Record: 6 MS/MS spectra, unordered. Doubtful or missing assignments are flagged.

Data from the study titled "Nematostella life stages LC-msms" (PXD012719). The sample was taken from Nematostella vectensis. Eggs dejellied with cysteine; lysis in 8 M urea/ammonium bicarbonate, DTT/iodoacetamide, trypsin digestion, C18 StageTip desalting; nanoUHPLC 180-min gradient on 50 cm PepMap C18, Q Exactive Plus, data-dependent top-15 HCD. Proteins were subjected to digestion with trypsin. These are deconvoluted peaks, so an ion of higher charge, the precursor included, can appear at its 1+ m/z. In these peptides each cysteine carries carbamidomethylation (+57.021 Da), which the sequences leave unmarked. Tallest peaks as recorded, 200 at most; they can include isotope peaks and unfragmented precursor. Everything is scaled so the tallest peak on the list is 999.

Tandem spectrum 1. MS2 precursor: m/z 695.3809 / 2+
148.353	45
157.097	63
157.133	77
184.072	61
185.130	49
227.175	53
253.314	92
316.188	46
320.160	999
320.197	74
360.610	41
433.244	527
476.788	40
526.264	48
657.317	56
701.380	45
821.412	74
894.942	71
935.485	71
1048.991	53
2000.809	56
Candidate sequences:
- NYGLPRKQATNK: 30%
Peak labels: y4 433.244, b6 701.380

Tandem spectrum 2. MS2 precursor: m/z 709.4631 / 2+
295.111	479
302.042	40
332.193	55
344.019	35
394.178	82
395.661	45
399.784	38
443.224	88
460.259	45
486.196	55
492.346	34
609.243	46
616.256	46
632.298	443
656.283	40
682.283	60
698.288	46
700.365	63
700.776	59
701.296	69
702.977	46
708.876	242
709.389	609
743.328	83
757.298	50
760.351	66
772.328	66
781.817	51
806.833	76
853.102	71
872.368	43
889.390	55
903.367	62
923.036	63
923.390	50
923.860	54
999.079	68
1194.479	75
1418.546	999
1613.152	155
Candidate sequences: unassigned

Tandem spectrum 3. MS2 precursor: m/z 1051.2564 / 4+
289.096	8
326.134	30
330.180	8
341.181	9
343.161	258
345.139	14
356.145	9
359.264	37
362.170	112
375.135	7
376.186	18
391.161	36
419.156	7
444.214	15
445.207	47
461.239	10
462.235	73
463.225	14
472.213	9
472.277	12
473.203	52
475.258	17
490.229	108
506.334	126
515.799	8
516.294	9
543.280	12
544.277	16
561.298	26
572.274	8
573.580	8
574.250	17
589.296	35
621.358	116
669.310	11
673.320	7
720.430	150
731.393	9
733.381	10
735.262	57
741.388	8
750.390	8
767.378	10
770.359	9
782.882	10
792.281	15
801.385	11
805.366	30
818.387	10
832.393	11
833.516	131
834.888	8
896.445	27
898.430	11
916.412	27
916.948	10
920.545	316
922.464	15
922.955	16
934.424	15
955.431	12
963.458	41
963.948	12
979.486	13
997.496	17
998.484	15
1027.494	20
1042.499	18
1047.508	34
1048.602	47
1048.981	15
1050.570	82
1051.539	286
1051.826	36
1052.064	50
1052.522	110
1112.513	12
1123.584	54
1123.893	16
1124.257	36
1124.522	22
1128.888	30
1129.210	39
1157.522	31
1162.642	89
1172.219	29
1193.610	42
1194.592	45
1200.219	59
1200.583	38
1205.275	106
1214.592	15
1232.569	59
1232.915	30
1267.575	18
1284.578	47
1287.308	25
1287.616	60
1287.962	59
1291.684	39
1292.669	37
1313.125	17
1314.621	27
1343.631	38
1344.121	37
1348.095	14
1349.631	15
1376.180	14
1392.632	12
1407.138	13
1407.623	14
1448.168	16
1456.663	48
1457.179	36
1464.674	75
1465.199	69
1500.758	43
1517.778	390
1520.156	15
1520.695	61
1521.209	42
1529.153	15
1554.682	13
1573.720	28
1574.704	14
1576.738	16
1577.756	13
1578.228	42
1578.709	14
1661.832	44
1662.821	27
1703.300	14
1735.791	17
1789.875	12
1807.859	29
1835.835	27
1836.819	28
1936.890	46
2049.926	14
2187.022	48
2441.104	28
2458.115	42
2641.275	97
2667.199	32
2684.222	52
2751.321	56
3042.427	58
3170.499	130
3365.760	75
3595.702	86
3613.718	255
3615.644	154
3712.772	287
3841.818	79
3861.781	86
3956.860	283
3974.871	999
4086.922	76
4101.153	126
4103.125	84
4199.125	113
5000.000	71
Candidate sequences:
- VQDFVTENVELCQPDKIHICDGSPEENQSLVDFLVK: 99%
Organism: Nematostella vectensis
Peak labels: internal CQ 289.096, b3-NH3 326.134, internal PDK 341.181, b3 343.161, internal TEN 345.139, internal PEE 356.145, y3 359.264, internal DFV 362.170, internal DFL 376.186, internal QDF 391.161, a4 462.235, b4-H2O 472.213, b4-NH3 473.203, b4 490.229, y4 506.334, y9-H2O²⁺ 515.799, y9-NH3²⁺ 516.294, a5 561.298, b5-NH3 572.274, b5 589.296, y5 621.358, b6-NH3 673.320, y6 720.430, y13-H2O²⁺ 750.390, y20³⁺ 767.378, b7-H2O 801.385, y7 833.516, b8-NH3 916.412, y8 920.545, y9 1048.602, y10 1162.642, y11 1291.684, y24-NH3²⁺ 1376.180, y13-NH3 1500.758, y13 1517.778, b26²⁺ 1520.695, b26²⁺ 13C 1521.209, y27-H2O²⁺ 1576.738, y15 1661.832, y15 13C 1662.821, y17 1936.890, y19 2187.022, b23-H2O 2667.199, y24-NH3 2751.321, y27 3170.499, y31-H2O 3595.702, y31 3613.718, y32 3712.772, y33-H2O 3841.818, b34 3956.860, y34 3974.871

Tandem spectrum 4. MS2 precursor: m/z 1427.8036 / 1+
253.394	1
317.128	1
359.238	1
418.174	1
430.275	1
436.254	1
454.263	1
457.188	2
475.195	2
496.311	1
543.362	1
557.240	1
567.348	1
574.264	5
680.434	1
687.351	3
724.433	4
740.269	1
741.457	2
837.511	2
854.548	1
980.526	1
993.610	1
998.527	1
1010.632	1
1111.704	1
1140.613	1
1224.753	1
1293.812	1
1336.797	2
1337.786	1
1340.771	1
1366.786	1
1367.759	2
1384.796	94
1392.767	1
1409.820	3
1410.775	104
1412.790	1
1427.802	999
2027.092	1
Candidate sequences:
- EDQLSRRLAALR: 40%
Peak labels: y3 359.238, y4 430.275, y5 543.362, b8-H2O 980.526, b8 998.527, b10 1140.613, precursor-H2O 1409.820, precursor-NH3 1410.775, precursor 1427.802

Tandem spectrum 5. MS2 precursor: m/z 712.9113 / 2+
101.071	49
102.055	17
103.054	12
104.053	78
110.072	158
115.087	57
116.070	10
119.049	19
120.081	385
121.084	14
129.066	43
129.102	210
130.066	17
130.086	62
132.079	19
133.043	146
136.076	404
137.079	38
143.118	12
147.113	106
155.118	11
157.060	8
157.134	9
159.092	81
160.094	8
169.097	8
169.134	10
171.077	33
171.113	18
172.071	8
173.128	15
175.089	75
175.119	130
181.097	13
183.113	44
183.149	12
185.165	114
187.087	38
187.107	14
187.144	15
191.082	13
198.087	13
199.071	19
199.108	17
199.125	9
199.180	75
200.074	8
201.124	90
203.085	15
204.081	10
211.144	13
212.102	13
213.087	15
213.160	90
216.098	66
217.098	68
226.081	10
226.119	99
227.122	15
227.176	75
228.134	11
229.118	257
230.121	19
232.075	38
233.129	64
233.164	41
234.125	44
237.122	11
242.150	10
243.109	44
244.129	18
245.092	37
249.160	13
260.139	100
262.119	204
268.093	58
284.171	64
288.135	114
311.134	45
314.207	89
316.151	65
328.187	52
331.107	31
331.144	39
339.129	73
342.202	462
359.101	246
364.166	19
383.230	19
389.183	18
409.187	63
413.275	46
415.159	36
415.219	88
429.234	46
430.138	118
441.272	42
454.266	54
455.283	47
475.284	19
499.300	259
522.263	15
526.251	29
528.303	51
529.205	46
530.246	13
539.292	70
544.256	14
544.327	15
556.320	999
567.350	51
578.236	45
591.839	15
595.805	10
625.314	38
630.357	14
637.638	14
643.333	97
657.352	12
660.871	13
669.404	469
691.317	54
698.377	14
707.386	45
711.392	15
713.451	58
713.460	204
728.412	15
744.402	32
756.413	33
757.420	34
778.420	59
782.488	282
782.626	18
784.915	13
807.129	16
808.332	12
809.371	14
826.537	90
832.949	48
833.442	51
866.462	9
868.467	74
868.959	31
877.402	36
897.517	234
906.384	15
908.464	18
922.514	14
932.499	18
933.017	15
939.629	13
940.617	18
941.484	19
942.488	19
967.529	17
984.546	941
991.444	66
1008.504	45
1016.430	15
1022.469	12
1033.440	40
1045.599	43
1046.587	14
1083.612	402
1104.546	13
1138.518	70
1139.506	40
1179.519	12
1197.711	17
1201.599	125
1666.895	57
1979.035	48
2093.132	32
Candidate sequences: no peptide assigned

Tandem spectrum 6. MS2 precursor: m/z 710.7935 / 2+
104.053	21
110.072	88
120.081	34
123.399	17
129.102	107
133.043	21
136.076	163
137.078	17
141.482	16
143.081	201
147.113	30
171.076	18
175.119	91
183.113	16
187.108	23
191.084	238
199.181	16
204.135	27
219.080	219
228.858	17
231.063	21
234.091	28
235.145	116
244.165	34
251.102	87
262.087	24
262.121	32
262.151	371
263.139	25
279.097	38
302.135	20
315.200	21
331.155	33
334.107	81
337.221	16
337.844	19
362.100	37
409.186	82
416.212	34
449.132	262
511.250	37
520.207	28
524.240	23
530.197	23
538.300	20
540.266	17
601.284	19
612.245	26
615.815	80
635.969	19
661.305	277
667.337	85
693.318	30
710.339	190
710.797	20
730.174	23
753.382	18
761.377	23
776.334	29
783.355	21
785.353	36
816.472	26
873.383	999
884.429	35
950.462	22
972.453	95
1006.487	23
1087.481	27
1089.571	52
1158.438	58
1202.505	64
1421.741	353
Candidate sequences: no confident match